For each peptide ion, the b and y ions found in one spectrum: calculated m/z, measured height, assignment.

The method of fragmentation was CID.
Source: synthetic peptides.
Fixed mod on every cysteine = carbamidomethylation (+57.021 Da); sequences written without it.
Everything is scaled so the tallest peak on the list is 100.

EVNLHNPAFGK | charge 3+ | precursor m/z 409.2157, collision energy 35
* 351.203 -> 100 [y3]
* 260.150 -> 88 [y5++]
* 499.264 -> 83 [y9++]
* 385.701 -> 50 [y7++]
* 519.293 -> 23 [y5]
* 442.243 -> 20 [y8++]
* 438.222 -> 11 [b8++]
* 422.240 -> 7 [y4]
* 204.134 -> 5 [y2]
* 317.171 -> 3 [y6++]
* 402.704 -> 3 [b7++]
* 229.118 -> 3 [b2]
* 633.336 -> 1 [y6]
* 343.161 -> 1 [b3]
* 176.105 -> 1 [y3++]
* 147.113 -> 1 [y1]
* 297.156 -> 1 [b5++]
* 707.347 -> 1 [b6]
* 354.177 -> 1 [b6++]
* 593.304 -> 1 [b5]
* 770.394 -> 1 [y7]
* 540.267 -> 1 [b10++]
* 511.756 -> 1 [b9++]

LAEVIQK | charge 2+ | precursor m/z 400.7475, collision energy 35
* 616.366 -> 100 [y5]
* 185.128 -> 33 [b2]
* 687.404 -> 22 [y6]
* 487.324 -> 14 [y4]
* 388.255 -> 9 [y3]
* 314.171 -> 7 [b3]
* 654.382 -> 5 [b6]
* 413.239 -> 4 [b4]
* 147.113 -> 3 [y1]
* 275.171 -> 3 [y2]
* 526.324 -> 3 [b5]
* 344.205 -> 1 [y6++]
* 308.687 -> 1 [y5++]
* 244.166 -> 1 [y4++]

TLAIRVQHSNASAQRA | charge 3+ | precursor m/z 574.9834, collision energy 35
* 754.906 -> 100 [y14++]
* 503.793 -> 56 [b9++]
* 560.815 -> 38 [b10++]
* 719.387 -> 33 [y13++]
* 782.488 -> 25 [b7]
* 717.364 -> 23 [y7]
* 804.396 -> 21 [y8]
* 460.277 -> 17 [b8++]
* 471.231 -> 16 [y9++]
* 603.321 -> 14 [y6]
* 662.845 -> 13 [y12++]
* 445.252 -> 12 [y4]
* 555.361 -> 12 [b5]
* 535.260 -> 10 [y10++]
* 654.430 -> 10 [b6]
* 811.448 -> 9 [y15++]
* 215.139 -> 8 [b2]
* 532.284 -> 7 [y5]
* 278.184 -> 6 [b5++]
* 374.215 -> 6 [y3]
* 941.455 -> 5 [y9]
* 286.176 -> 5 [b3]
* 919.547 -> 4 [b8]
* 739.397 -> 4 [b14++]
* 675.368 -> 4 [b13++]
* 596.333 -> 3 [b11++]
* 402.702 -> 2 [y8++]
* 399.260 -> 2 [b4]
* 1006.579 -> 1 [b9]
* 302.164 -> 1 [y6++]
* 359.186 -> 1 [y7++]
* 223.130 -> 1 [y4++]
* 246.156 -> 1 [y2]
* 1069.513 -> 1 [y10]
* 1120.622 -> 1 [b10]
* 1168.582 -> 1 [y11]
* 1437.767 -> 1 [y13]

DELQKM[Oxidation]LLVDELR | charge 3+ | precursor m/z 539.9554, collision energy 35
* 631.341 -> 100 [y5]
* 494.263 -> 64 [b8++]
* 532.273 -> 43 [y4]
* 437.721 -> 23 [b7++]
* 874.434 -> 17 [b7]
* 687.395 -> 17 [y11++]
* 316.174 -> 10 [y5++]
* 744.425 -> 10 [y6]
* 987.518 -> 10 [b8]
* 601.310 -> 9 [b10++]
* 417.246 -> 8 [y3]
* 486.219 -> 6 [b4]
* 502.776 -> 5 [y8++]
* 566.823 -> 5 [y9++]
* 288.203 -> 5 [y2]
* 245.077 -> 5 [b2]
* 429.258 -> 4 [y7++]
* 630.853 -> 4 [y10++]
* 761.350 -> 4 [b6]
* 372.716 -> 4 [y6++]
* 358.161 -> 3 [b3]
* 665.832 -> 3 [b11++]
* 722.374 -> 3 [b12++]
* 381.179 -> 2 [b6++]
* 614.314 -> 2 [b5]
* 175.119 -> 2 [y1]
* 857.509 -> 2 [y7]
* 307.661 -> 1 [b5++]
* 543.797 -> 1 [b9++]
* 1086.586 -> 1 [b9]
* 266.640 -> 1 [y4++]
* 1330.656 -> 1 [b11]
* 1201.613 -> 1 [b10]